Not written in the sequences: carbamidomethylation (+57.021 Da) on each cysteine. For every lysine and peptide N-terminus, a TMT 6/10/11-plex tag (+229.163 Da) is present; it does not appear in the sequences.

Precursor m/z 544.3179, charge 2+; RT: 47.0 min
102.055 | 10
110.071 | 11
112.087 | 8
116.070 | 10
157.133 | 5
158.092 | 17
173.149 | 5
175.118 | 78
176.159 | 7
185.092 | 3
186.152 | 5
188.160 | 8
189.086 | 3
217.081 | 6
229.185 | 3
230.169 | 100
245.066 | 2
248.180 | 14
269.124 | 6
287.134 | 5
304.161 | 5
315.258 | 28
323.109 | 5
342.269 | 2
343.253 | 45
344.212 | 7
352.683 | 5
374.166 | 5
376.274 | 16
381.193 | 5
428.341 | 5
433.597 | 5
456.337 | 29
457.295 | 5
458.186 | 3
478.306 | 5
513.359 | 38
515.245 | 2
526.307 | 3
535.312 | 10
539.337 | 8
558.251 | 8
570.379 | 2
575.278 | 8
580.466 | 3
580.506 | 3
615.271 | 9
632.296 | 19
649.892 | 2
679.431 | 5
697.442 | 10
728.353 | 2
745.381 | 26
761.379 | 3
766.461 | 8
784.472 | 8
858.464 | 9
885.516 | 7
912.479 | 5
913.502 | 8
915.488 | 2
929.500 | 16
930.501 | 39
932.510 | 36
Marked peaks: 175.118 -> y1, 304.161 -> y2, 575.278 -> y5, 632.296 -> y6, 745.381 -> y7, 343.253 -> b1, 456.337 -> b2, 513.359 -> b3, 697.442 -> b5, 784.472 -> b6, 158.092 -> y1-NH3, 287.134 -> y2-NH3, 374.166 -> y3-NH3, 558.251 -> y5-NH3, 615.271 -> y6-NH3, 728.353 -> y7-NH3, 679.431 -> b5-H2O, 766.461 -> b6-H2O, 315.258 -> a1, 428.341 -> a2, 535.312 -> parent-H2O++, 185.092 -> internal-PS, 189.086 -> internal-SE-CO, 217.081 -> internal-SE, 102.055 -> immonium E, 112.087 -> immonium R-NH3, 230.169 -> cleaved tag
Proposed sequence: LLGPSSER
Certainty: secure
Alternative assignments: none
Modifications: only the fixed ones
Elemental formula: C44[13C]4H83N12[15N]O15
Monoisotopic mass: 1086.6236 Da
Precursor mass error: -2.2 ppm
Bonds covered: 6 of 7
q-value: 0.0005
Residues whose order the peaks leave open: P4-S5

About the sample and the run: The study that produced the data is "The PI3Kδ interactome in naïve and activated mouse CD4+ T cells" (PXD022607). Organism(s): Mus musculus. The sample: material: CD4+ T cell blasts; extract: streptavidin affinity purification; mixed: p110δ-AviTag vs control pull-down, unstimulated vs TCR-stimulated. Digestion was done with trypsin. Instrument used: Q Exactive Plus. Fragmentation used: HCD.